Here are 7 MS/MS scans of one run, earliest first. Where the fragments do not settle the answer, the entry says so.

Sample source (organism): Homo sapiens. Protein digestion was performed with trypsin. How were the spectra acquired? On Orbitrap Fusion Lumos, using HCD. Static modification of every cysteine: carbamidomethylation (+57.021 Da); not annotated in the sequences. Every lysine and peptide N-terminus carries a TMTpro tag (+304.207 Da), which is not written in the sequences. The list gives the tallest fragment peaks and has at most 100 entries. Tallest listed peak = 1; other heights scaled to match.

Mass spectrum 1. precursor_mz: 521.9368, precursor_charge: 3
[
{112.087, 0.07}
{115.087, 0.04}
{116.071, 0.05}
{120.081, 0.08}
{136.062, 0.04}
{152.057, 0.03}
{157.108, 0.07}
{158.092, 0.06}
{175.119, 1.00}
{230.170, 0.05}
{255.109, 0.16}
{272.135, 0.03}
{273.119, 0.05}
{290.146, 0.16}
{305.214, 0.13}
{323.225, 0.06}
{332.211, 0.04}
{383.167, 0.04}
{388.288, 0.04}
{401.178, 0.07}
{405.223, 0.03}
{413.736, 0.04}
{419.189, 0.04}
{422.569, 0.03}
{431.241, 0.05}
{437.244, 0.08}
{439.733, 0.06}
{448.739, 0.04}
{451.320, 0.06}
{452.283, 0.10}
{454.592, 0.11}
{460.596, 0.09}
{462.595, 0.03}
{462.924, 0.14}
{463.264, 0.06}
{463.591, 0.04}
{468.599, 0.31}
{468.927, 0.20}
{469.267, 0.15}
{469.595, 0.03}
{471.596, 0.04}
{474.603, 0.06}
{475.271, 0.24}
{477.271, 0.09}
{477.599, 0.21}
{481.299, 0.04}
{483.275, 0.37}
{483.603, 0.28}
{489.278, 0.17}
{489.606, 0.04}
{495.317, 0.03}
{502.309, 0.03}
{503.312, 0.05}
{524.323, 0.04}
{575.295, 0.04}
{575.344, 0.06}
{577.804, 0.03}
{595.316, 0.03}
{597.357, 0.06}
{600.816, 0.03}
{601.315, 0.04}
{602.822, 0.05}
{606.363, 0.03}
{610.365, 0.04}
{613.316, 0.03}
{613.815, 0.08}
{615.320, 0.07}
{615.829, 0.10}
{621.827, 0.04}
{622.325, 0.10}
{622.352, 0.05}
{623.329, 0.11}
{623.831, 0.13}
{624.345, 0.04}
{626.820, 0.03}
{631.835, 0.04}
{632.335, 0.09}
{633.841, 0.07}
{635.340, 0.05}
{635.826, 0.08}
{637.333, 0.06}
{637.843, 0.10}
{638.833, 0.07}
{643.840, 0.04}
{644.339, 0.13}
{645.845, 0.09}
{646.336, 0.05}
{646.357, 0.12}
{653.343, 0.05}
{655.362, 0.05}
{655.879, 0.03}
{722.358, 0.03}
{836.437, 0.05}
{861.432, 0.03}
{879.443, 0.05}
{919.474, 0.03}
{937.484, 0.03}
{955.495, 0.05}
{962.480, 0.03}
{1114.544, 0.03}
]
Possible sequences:
1. FT(+79.97)SIRREDR: toss-up
2. FTS(+79.97)IRREDR: toss-up
Too few site-determining ions to place the modification firmly.
From protein: Cell surface hyaluronidase CEMIP2 (CEMIP2, Q9UHN6)
Fragment matches for the leading candidate:
m/z 175.119: y1
m/z 489.278: prec-H3PO4^3+
m/z 290.146: y2
m/z 305.214: whole tag
m/z 646.357: b8-H3PO4^2+
m/z 452.283: b1
m/z 120.081: F immonium
m/z 112.087: R-NH3 immonium
m/z 401.178: y3-H2O
m/z 157.108: y1-H2O
m/z 158.092: y1-NH3
m/z 622.352: b3-H3PO4
m/z 273.119: y2-NH3
m/z 413.736: y6-H2O^2+
m/z 524.323: b6-H3PO4^2+
m/z 575.295: y4
m/z 419.189: y3
m/z 272.135: y2-H2O

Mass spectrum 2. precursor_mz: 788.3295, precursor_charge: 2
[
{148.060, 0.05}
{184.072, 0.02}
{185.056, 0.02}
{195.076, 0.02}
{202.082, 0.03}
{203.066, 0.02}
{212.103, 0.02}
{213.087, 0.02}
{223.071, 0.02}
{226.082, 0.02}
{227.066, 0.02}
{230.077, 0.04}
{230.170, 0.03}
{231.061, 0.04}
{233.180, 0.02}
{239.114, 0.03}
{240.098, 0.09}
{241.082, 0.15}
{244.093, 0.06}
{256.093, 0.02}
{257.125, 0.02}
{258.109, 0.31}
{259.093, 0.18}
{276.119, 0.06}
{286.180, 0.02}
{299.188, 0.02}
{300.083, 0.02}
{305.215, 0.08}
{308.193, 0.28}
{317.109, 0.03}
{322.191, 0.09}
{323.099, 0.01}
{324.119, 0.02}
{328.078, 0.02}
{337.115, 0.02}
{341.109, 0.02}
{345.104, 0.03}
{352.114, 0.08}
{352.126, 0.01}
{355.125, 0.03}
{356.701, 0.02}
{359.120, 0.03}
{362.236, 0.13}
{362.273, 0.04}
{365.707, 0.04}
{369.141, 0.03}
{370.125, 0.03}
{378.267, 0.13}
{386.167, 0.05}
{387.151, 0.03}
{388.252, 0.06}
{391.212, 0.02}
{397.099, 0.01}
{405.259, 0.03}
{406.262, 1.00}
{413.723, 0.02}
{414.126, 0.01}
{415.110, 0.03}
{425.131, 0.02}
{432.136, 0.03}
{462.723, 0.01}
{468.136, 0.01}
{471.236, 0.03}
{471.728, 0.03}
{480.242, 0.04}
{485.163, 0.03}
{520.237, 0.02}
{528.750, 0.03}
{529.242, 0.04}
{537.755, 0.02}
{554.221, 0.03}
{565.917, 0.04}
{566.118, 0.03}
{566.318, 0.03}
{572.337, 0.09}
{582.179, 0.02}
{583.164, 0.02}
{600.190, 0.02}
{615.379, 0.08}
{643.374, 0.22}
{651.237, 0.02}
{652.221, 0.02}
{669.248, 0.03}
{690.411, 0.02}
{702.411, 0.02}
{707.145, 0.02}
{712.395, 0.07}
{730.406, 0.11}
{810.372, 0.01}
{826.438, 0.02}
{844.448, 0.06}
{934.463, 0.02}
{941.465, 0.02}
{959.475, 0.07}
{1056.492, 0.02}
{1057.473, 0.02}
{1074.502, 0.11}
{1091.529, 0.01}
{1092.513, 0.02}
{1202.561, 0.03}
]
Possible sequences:
1. TPS(+79.97)ASNDDQQE: very likely
Calculated monoisotopic mass: 1574.6422 Da | From protein: Small glutamine-rich tetratricopeptide repeat-containing protein alpha (SGTA, O43765) | Order not shown by the fragments: P2-D7, D8-Q9
Fragment matches:
m/z 406.262: b1
m/z 258.109: y2-H2O
m/z 643.374: b4-H3PO4
m/z 259.093: y2-NH3
m/z 378.267: a1
m/z 730.406: b5-H3PO4
m/z 1074.502: b8-H3PO4
m/z 572.337: b3-H3PO4
m/z 305.215: whole tag
m/z 959.475: b7-H3PO4
m/z 844.448: b6-H3PO4
m/z 244.093: internal DQ
m/z 276.119: y2
m/z 386.167: y3-H2O
m/z 148.060: y1
m/z 230.077: internal ND
m/z 231.061: internal DD
m/z 202.082: internal SN
m/z 317.109: internal SND
m/z 345.104: internal NDD
m/z 432.136: internal SNDD
m/z 1202.561: b9-H3PO4
m/z 359.120: internal DDQ
m/z 387.151: y3-NH3
m/z 257.125: internal QQ
m/z 1057.473: b7
m/z 184.072: internal SN-H2O
m/z 203.066: internal DD-CO
m/z 810.372: b5-H2O

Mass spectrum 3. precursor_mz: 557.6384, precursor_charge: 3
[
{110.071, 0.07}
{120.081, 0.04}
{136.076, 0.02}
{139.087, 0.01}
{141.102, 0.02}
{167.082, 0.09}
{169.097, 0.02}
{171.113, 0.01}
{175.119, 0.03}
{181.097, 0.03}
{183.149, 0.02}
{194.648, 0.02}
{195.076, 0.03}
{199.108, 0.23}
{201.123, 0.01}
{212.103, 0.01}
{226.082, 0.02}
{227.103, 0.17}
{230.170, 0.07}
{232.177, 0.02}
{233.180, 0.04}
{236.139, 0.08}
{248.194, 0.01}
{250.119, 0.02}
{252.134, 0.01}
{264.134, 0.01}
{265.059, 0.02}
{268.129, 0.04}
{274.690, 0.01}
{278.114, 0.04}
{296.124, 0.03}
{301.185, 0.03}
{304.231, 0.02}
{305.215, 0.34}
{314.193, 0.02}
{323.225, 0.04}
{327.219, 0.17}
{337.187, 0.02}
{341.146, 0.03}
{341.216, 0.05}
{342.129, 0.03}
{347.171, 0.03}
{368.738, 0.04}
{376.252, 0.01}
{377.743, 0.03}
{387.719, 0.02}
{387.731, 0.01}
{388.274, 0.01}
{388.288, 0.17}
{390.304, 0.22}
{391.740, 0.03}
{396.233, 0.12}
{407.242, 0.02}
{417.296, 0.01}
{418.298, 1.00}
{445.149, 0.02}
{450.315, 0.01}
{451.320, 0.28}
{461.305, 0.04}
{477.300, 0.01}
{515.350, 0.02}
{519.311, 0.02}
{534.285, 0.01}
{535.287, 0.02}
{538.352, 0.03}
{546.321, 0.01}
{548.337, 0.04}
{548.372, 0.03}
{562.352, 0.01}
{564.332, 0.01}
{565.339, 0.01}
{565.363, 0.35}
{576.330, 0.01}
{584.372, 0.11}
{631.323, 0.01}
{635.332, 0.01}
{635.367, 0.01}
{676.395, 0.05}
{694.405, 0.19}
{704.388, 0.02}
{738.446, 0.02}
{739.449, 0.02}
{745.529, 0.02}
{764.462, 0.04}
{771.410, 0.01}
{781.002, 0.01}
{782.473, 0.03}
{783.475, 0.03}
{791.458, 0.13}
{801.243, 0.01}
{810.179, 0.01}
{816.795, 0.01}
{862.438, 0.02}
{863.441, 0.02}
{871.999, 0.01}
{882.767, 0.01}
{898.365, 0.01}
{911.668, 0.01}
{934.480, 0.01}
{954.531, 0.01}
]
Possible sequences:
1. LPS(+79.97)PTPENK: near certain
Calculated monoisotopic mass: 1669.8937 Da | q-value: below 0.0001 | From protein: Disabled homolog 2-interacting protein (DAB2IP, Q5VWQ8) | Order not shown by the fragments: S3-T5
Fragment matches:
m/z 418.298: b1
m/z 565.363: y2
m/z 305.215: whole tag
m/z 451.320: y1
m/z 199.108: internal PT
m/z 390.304: a1
m/z 694.405: y3
m/z 227.103: internal PE
m/z 791.458: y4
m/z 396.233: y4^2+
m/z 584.372: b3-H3PO4
m/z 676.395: y3-H2O
m/z 548.337: y2-NH3
m/z 783.475: b5-H3PO4 iso1
m/z 782.473: b5-H3PO4
m/z 341.146: internal PEN
m/z 181.097: internal PT-H2O
m/z 863.441: b5-H2O iso1
m/z 862.438: b5-H2O
m/z 387.719: y4-NH3^2+
m/z 265.059: internal PS(+79.97)
m/z 515.350: b2
m/z 171.113: internal PT-CO

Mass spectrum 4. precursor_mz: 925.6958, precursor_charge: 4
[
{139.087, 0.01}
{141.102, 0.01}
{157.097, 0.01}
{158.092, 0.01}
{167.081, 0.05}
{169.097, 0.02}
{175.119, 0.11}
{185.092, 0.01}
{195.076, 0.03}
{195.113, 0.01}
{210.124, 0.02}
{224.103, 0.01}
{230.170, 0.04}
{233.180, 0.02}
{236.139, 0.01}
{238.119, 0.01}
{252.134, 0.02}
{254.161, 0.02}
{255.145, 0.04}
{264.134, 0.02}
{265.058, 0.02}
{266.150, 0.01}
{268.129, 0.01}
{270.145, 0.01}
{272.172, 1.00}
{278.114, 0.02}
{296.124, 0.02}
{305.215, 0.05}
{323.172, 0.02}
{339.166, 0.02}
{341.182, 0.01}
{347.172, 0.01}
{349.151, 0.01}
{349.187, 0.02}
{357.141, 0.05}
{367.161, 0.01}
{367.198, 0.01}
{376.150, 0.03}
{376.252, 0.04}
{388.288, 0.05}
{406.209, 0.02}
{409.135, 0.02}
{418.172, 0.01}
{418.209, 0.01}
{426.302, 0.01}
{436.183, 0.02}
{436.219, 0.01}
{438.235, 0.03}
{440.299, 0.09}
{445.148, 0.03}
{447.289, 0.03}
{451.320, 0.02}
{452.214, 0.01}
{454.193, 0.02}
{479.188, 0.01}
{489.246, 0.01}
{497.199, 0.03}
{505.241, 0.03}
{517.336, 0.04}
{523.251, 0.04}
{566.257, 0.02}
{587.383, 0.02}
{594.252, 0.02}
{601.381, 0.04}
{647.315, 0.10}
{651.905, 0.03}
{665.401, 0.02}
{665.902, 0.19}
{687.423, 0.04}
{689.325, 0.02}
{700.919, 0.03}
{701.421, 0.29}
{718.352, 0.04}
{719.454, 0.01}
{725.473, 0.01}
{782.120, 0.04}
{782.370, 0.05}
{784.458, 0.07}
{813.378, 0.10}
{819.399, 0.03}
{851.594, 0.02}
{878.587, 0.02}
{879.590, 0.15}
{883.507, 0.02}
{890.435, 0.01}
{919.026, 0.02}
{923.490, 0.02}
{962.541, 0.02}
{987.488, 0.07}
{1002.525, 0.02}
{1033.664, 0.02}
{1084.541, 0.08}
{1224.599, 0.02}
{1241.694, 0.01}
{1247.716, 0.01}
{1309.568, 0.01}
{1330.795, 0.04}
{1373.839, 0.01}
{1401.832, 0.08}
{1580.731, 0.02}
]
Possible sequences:
1. AAKPGPAEAPS(+79.97)PTASPSGDAS(+79.97)PPATAPYDPR: very likely
2. AAKPGPAEAPS(+79.97)PTAS(+79.97)PSGDASPPATAPYDPR: long shot
Too few site-determining ions to place the modification firmly.
Calculated monoisotopic mass: 3698.7516 Da | From protein: Zinc finger CCCH domain-containing protein 4 (ZC3H4, Q9UPT8) | Order not shown by the fragments: P4-G5, P6-A7, P10-S21, P27-D29
Fragment matches for the leading candidate:
m/z 272.172: y2
m/z 701.421: b9^2+
m/z 665.902: b8^2+
m/z 879.590: b3
m/z 175.119: y1
m/z 647.315: y5
m/z 440.299: b3^2+
m/z 1401.832: b9
m/z 1084.541: y10
m/z 784.458: b11-H3PO4^2+
m/z 987.488: y9
m/z 305.215: whole tag
m/z 167.081: internal SP-H2O
m/z 357.141: internal PSGD
m/z 1330.795: b8
m/z 376.252: b1
m/z 255.145: y2-NH3
m/z 601.381: b7^2+
m/z 517.336: b5^2+
m/z 523.251: internal PGPAEA
m/z 718.352: y6
m/z 376.150: internal PYD
m/z 447.289: b2
m/z 819.399: y7
m/z 438.235: internal PPATA
m/z 962.541: b15-H3PO4^2+
m/z 254.161: y2-H2O
m/z 587.383: internal KPG
m/z 851.594: a3
m/z 323.172: internal PGPA
m/z 1580.731: y16-H3PO4
m/z 252.134: internal PGP
m/z 923.490: b13-H2O^2+
m/z 1033.664: b5
m/z 919.026: b14-H3PO4^2+
m/z 883.507: b13-H3PO4^2+
m/z 265.058: internal PS(+79.97)
m/z 169.097: internal PA
m/z 1002.525: b15-H2O^2+
m/z 1224.599: y12-H3PO4
m/z 185.092: internal SP
m/z 452.214: internal PGPAE
m/z 367.198: internal PPAT
m/z 1373.839: a9
m/z 266.150: internal PPA
m/z 158.092: y1-NH3
m/z 890.435: y8
m/z 270.145: internal PTA
m/z 195.113: internal PP
m/z 141.102: internal PA-CO
m/z 157.097: internal SP-CO
m/z 341.182: internal PATA

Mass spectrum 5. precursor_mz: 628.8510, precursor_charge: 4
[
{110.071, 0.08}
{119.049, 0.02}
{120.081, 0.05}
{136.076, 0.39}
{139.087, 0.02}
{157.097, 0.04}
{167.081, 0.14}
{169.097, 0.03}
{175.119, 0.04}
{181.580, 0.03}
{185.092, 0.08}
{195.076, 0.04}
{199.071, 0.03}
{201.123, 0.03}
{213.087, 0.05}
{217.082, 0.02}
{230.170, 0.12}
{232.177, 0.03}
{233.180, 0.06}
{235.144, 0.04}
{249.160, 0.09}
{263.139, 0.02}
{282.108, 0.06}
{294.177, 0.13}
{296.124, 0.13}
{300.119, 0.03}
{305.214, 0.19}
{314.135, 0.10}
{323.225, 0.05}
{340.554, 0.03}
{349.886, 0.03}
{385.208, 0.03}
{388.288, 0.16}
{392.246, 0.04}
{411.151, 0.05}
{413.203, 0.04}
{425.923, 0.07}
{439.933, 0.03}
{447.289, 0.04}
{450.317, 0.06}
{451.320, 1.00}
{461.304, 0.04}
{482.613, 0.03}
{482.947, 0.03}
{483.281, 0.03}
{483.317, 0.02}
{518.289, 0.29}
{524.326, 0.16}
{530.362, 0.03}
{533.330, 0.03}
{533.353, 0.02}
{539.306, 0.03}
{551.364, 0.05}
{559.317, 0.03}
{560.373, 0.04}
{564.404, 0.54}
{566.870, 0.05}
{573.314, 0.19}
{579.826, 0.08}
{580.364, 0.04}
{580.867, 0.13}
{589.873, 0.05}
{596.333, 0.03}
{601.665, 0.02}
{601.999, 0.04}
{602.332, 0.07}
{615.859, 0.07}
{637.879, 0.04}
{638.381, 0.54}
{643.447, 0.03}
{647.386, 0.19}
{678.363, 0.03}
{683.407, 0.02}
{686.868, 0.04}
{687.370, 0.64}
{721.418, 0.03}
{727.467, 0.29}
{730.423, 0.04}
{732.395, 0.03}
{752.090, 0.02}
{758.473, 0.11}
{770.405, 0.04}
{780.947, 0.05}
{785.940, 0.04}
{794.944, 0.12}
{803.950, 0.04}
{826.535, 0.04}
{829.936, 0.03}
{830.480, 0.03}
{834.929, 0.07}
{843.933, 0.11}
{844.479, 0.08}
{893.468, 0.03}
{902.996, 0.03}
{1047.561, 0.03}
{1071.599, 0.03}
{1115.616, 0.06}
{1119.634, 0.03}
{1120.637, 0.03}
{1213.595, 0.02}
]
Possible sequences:
1. SGS(+79.97)PKLDPSEVYLK: very likely
Calculated monoisotopic mass: 2511.3807 Da | From protein: Membrane-associated guanylate kinase, WW and PDZ domain-containing protein 3 (MAGI3, Q5TCQ9) | Order not shown by the fragments: G2-K5, L6-D7, P8-E10
Fragment matches:
m/z 451.320: y1
m/z 687.370: b7^2+
m/z 564.404: y2
m/z 638.381: b7-H3PO4^2+
m/z 136.076: Y immonium
m/z 518.289: b3-H3PO4
m/z 727.467: y3
m/z 573.314: b5^2+
m/z 305.214: whole tag
m/z 524.326: b5-H3PO4^2+
m/z 167.081: internal PS-H2O
m/z 580.867: b6-H3PO4^2+
m/z 296.124: internal PSE-H2O
m/z 794.944: b10-H3PO4^2+
m/z 843.933: b10^2+
m/z 758.473: internal PKLD
m/z 314.135: internal PSE
m/z 185.092: internal PS
m/z 844.479: b11-H3PO4^2+
m/z 834.929: b10-H2O^2+
m/z 282.108: internal DPS-H2O
m/z 213.087: internal DP
m/z 826.535: y4
m/z 157.097: internal PS-CO
m/z 235.144: internal VY-CO
m/z 730.423: b9-H3PO4^2+
m/z 413.203: internal LDPS
m/z 770.405: b9-H2O^2+
m/z 392.246: b1
m/z 893.468: b11^2+
m/z 678.363: b7-H2O^2+
m/z 199.071: internal SE-H2O
m/z 300.119: internal DPS
m/z 530.362: internal PK
m/z 643.447: internal PKL
m/z 263.139: internal VY
m/z 217.082: internal SE

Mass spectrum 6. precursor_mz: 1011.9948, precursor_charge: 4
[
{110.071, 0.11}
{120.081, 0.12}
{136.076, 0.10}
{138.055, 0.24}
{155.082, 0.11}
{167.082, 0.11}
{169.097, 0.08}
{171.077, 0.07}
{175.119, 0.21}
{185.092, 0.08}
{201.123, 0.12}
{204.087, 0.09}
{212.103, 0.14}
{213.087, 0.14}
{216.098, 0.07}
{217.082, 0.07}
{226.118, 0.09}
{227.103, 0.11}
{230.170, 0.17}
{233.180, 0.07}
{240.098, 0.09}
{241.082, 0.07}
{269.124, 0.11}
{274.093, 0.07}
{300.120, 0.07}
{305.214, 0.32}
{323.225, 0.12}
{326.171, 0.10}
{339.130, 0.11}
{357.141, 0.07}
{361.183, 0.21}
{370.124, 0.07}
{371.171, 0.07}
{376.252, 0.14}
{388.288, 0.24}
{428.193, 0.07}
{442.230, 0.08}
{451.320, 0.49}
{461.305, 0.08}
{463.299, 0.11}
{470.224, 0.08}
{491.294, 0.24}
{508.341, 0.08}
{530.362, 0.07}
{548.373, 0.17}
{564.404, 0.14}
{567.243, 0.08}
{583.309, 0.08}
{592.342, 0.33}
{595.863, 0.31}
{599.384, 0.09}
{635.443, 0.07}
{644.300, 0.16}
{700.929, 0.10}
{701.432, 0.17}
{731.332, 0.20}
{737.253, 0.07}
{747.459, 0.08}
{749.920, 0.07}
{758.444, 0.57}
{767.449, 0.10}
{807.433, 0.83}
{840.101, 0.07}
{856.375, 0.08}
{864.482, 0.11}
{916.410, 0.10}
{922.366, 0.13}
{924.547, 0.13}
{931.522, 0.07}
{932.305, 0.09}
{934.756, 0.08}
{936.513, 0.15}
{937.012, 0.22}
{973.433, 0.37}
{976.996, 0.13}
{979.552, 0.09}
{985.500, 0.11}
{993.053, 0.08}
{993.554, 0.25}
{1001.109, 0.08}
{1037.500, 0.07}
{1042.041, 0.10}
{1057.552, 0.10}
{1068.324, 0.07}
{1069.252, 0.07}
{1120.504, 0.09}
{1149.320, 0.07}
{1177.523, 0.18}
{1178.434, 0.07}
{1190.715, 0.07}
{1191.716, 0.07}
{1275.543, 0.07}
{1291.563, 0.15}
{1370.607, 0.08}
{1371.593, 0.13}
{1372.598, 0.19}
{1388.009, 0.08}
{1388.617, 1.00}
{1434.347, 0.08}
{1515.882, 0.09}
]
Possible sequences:
1. WTPKS(+79.97)PLDPDSGLLSCTLPNGFGGQSGPEGER: near certain
Calculated monoisotopic mass: 4043.9585 Da | From protein: Sentrin-specific protease 3 (SENP3, Q9H4L4) | Order not shown by the fragments: P3-L7, P9-G12, L14-L18, G24-Q25, G27-E29, G30-E31
Fragment matches:
m/z 1388.617: y14
m/z 807.433: b8^2+
m/z 758.444: b8-H3PO4^2+
m/z 973.433: y10
m/z 592.342: b2
m/z 305.214: whole tag
m/z 595.863: b5-H3PO4^2+
m/z 491.294: b1
m/z 937.012: b12-H3PO4^2+ iso1
m/z 175.119: y1
m/z 361.183: y3
m/z 731.332: y7
m/z 1372.598: y14-NH3 iso1
m/z 1177.523: y12
m/z 701.432: b7-H3PO4^2+ iso1
m/z 644.300: y6
m/z 1291.563: y13
m/z 936.513: b12-H3PO4^2+
m/z 212.103: internal PN
m/z 213.087: internal DP
m/z 1371.593: y14-NH3
m/z 201.123: internal LS
m/z 120.081: F immonium
m/z 463.299: a1
m/z 985.500: b12^2+
m/z 269.124: internal PNG
m/z 227.103: internal PE
m/z 864.482: b10-H3PO4^2+
m/z 155.082: internal GP
m/z 1042.041: b13^2+
m/z 700.929: b7-H3PO4^2+
m/z 916.410: y9
m/z 326.171: internal PLD
m/z 1120.504: y11
m/z 1515.882: b8-H3PO4
m/z 1370.607: y14-H2O
m/z 583.309: internal PDSGLL
m/z 185.092: internal DP-CO
m/z 993.053: b13-H3PO4^2+
m/z 470.224: internal PDSGL
m/z 749.920: b7^2+
m/z 1191.716: b5-H3PO4 iso1
m/z 530.362: internal PK
m/z 216.098: internal QS
m/z 300.120: internal PDS
m/z 1190.715: b5-H3PO4
m/z 357.141: internal PDSG

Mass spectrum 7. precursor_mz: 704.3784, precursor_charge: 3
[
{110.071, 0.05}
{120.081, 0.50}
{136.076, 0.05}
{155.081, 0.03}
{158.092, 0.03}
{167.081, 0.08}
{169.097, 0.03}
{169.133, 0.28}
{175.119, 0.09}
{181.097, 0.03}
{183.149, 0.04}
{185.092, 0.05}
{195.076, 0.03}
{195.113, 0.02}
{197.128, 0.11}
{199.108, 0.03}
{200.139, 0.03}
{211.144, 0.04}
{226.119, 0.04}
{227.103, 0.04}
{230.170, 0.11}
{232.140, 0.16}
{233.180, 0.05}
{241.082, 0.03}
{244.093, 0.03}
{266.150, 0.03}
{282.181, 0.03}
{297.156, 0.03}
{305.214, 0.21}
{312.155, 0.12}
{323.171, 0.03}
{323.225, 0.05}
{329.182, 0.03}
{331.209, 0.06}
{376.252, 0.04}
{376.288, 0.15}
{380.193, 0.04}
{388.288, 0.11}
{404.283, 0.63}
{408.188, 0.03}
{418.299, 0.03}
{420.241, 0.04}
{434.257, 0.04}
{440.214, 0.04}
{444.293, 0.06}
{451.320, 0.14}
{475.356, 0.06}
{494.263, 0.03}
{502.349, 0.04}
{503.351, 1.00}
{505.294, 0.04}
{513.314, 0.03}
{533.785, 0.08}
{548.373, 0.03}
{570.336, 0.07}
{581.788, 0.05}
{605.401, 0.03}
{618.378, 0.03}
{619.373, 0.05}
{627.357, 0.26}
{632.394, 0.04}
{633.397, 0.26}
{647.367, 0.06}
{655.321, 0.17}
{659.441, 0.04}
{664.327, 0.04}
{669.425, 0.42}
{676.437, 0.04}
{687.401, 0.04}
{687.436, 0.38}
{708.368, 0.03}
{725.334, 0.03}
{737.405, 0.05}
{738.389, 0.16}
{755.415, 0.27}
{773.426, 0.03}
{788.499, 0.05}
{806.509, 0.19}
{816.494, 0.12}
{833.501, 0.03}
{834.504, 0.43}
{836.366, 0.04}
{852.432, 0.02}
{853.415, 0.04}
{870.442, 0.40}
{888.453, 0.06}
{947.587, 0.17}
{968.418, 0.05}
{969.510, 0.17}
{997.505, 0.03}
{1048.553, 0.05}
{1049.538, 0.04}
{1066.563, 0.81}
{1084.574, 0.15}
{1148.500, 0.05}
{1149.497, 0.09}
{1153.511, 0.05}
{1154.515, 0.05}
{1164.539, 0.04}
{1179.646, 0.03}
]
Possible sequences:
1. VVPSFLPVDQGGS(+79.97)LVGR: near certain
Calculated monoisotopic mass: 2110.1148 Da | From protein: Desmoglein-2 (DSG2, Q14126) | Order not shown by the fragments: P3-S4, P7-V8, D9-Q10, G11-S13
Fragment matches:
m/z 503.351: b2
m/z 1066.563: y11-H3PO4
m/z 404.283: b1
m/z 120.081: F immonium
m/z 834.504: b5
m/z 669.425: b4-H2O
m/z 870.442: y9-H3PO4
m/z 687.436: b4
m/z 169.133: internal VP-CO
m/z 755.415: y8-H3PO4
m/z 627.357: y7-H3PO4
m/z 305.214: whole tag
m/z 806.509: a5
m/z 969.510: y10-H3PO4
m/z 947.587: b6
m/z 232.140: y2
m/z 376.288: a1
m/z 816.494: b5-H2O
m/z 312.155: internal PVD
m/z 197.128: internal VP
m/z 175.119: y1
m/z 533.785: y11-H3PO4^2+
m/z 167.081: internal PS-H2O
m/z 570.336: y6-H3PO4
m/z 331.209: y3
m/z 444.293: y4
m/z 475.356: a2
m/z 185.092: internal PS
m/z 968.418: y9
m/z 836.366: y8-NH3
m/z 440.214: internal PVDQ
m/z 183.149: internal LP-CO
m/z 659.441: a4
m/z 211.144: internal LP
m/z 1164.539: y11
m/z 158.092: y1-NH3
m/z 244.093: internal DQ
m/z 1179.646: y12-H3PO4
m/z 725.334: y7
m/z 513.314: y5-H3PO4